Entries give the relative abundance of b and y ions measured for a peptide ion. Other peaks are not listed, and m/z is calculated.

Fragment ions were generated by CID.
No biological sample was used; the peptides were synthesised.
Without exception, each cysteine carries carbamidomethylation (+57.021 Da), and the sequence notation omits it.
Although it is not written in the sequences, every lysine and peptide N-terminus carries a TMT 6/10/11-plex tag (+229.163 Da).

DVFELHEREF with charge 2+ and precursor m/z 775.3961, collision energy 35
345.1971	43 b1+
444.2656	17 b2+
451.2299	20 y3+
485.7634	9 b6++
550.2847	14 b7++
580.2725	9 y4+
591.3340	14 b3+
603.3011	39 y9++
628.3353	57 b8++
692.8566	100 b9++
717.3315	23 y5+
720.3766	72 b4+
830.4155	42 y6+
833.4606	36 b5+
959.4581	13 y7+
970.5195	13 b6+
1099.5621	17 b7+
1106.5265	23 y8+
1205.5950	30 y9+

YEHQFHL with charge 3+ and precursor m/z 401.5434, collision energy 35
132.1019	8 y1+
269.1608	7 y2+
272.6476	2 y4++
330.1712	32 b3++
341.1770	9 y5++
393.2336	8 b1+
394.2004	26 b4++
416.2292	11 y3+
467.7346	21 b5++
522.2761	100 b2+
536.2641	61 b6++
544.2878	14 y4+
659.3350	11 b3+
681.3467	1 y5+
787.3936	5 b4+
934.4620	10 b5+

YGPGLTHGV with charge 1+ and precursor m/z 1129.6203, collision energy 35
393.2336	7 b1+
413.2143	5 y4+
450.2550	9 b2+
526.2984	2 y5+
547.3077	2 b3+
583.3198	4 y6+
604.3292	25 b4+
680.3726	36 y7+
717.4133	62 b5+
737.3940	98 y8+
818.4610	80 b6+
955.5199	100 b7+
1012.5413	37 b8+

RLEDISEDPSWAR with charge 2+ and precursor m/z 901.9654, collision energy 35
594.3089	2 b8++
616.3202	100 y5+
628.3979	3 b3+
731.3471	3 y6+
743.4249	26 b4+
814.9095	2 b12++
856.5090	1 b5+
947.4218	1 y8+
1060.5059	17 y9+
1072.5836	5 b7+
1175.5327	3 y10+
1187.6106	96 b8+
1417.6594	1 y12+
1628.8118	1 b12+

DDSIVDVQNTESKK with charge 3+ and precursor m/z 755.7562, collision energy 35
345.1971	13 b1+
367.2704	2 y2++
376.2757	13 y1+
410.7865	26 y3++
460.2241	46 b2+
475.3078	8 y4++
525.8316	15 y5++
547.2561	15 b3+
582.8531	21 y6++
646.8824	9 y7++
660.3402	27 b4+
696.4166	90 y8++
733.5336	7 y2+
759.4086	15 b5+
803.4642	16 y10++
820.5657	19 y3+
860.0063	6 y11++
874.4355	100 b6+
903.5223	45 y12++
945.4965	10 b13++
949.6083	12 y4+
961.0358	13 y13++
973.5040	17 b7+
1050.6559	9 y5+
1101.5625	10 b8+
1164.6989	12 y6+
1215.6055	4 b9+
1292.7574	5 y7+
1316.6532	1 b10+
1391.8258	2 y8+
1445.6957	4 b11+
1506.8528	2 y9+

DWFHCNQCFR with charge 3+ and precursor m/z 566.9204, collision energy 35
175.1190	3 y1+
305.6419	1 y4++
322.1874	6 y2+
345.1971	21 b1+
362.6634	2 y5++
408.2055	37 b4++
442.6787	12 y6++
482.2180	15 y3+
488.2209	20 b5++
511.2082	37 y7++
531.2765	32 b2+
545.2423	23 b6++
584.7424	2 y8++
609.2716	9 b7++
610.2766	29 y4+
677.7820	16 y9++
678.3448	100 b3+
689.2869	8 b8++
724.3195	49 y5+
762.8212	10 b9++
815.4038	21 b4+
884.3502	67 y6+
975.4344	2 b5+
1021.4091	6 y7+

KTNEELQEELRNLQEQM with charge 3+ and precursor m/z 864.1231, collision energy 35
278.1169	2 y2+
401.7630	4 b3++
407.1595	2 y3+
466.2843	9 b4++
530.8056	22 b5++
535.2181	2 y4+
587.4281	18 b1+
645.3113	9 y10++
648.3021	9 y5+
651.3769	22 b7++
688.4758	4 b2+
709.3406	4 y11++
715.8982	29 b8++
762.3451	16 y6+
780.4195	60 b9++
802.5187	9 b3+
830.4040	7 y13++
836.9615	29 b10++
915.0121	27 b11++
918.4462	11 y7+
931.5613	2 b4+
972.0336	27 b12++
1002.4706	2 y16++
1028.5756	53 b13++
1031.5303	16 y8+
1060.6039	9 b5+
1092.6049	100 b14++
1157.1262	100 b15++
1160.5729	9 y9+
1173.6880	7 b6+
1221.1555	16 b16++
1289.6155	7 y10+
1417.6740	2 y11+
1530.7581	2 y12+

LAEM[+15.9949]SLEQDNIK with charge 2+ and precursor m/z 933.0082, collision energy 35
343.2543	12 b1+
376.2757	32 y1+
414.2914	13 b2+
489.3598	9 y2+
543.3340	25 b3+
544.8111	3 y7++
603.4027	100 y3+
690.3694	8 b4+
718.4297	14 y4+
777.4014	6 b5+
846.4882	24 y5+
890.4855	11 b6+
975.5308	21 y6+
1019.5281	18 b7+
1088.6149	10 y7+
1147.5867	8 b8+
1175.6470	16 y8+
1262.6135	54 b9+
1322.6824	11 y9+
1376.6565	7 b10+
1451.7250	7 y10+
1489.7406	20 b11+
1522.7621	11 y11+

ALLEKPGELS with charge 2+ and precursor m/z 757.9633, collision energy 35
301.2073	9 b1+
414.2914	11 b2+
430.2580	2 y6++
502.2508	10 y5+
507.3416	28 b5++
527.3754	10 b3+
555.8680	3 b6++
584.3787	8 b7++
648.9000	100 b8++
656.4180	22 b4+
705.4421	47 b9++
859.5087	19 y6+
988.5513	10 y7+
1013.6760	16 b5+
1101.6353	12 y8+
1214.7194	9 y9+

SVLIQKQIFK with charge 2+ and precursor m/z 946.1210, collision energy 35
317.2022	23 b1+
376.2757	77 y1+
416.2707	50 b2+
523.3442	76 y2+
529.3547	96 b3+
561.3760	9 y5++
564.3813	5 b6++
625.4053	24 y6++
628.4105	43 b7++
636.4282	48 y3+
642.4388	61 b4+
681.9473	33 y7++
684.9526	47 b8++
738.4893	45 y8++
758.4868	57 b9++
764.4868	60 y4+
770.4974	51 b5+
788.0236	45 y9++
1121.7446	64 y5+
1127.7552	58 b6+
1249.8032	100 y6+
1255.8138	49 b7+
1362.8873	63 y7+
1368.8979	74 b8+
1475.9714	51 y8+
1515.9663	61 b9+
1575.0398	8 y9+

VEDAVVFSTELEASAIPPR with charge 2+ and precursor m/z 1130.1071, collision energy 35
329.2386	7 b1+
369.2245	20 y3+
458.2812	20 b2+
482.3085	7 y4+
573.3082	100 b3+
640.3777	13 y6+
644.3453	67 b4+
711.4148	33 y7+
743.4137	100 b5+
758.9039	13 y14++
840.4574	20 y8+
842.4821	87 b6+
901.4702	7 y17++
953.5414	33 y9+
965.9915	20 y18++
989.5505	40 b7+
1076.5825	67 b8+
1082.5841	47 y10+
1177.6302	7 b9+
1183.6317	33 y11+
1270.6637	53 y12+
1306.6729	13 b10+
1417.7322	93 y13+
1419.7568	20 b11+
1516.8005	73 y14+
1548.7994	20 b12+
1615.8690	27 y15+
1619.8365	13 b13+
1686.9061	73 y16+
1706.8687	7 b14+
1801.9331	27 y17+
1890.9897	33 b16+
1930.9757	13 y18+

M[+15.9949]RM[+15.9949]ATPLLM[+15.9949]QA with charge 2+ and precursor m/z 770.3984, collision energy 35
365.1489	16 y3+
377.2056	6 b1+
478.2330	8 y4+
531.7855	12 b7++
533.3067	6 b2+
582.2992	4 y10++
588.3275	24 b8++
591.3171	2 y5+
661.8452	100 b9++
680.3421	18 b3+
688.3698	82 y6+
725.8745	72 b10++
751.3792	14 b4+
789.4175	12 y7+
852.4269	44 b5+
1007.4900	2 y9+
1062.5637	18 b7+
1163.5912	6 y10+
1175.6478	28 b8+
1322.6832	10 b9+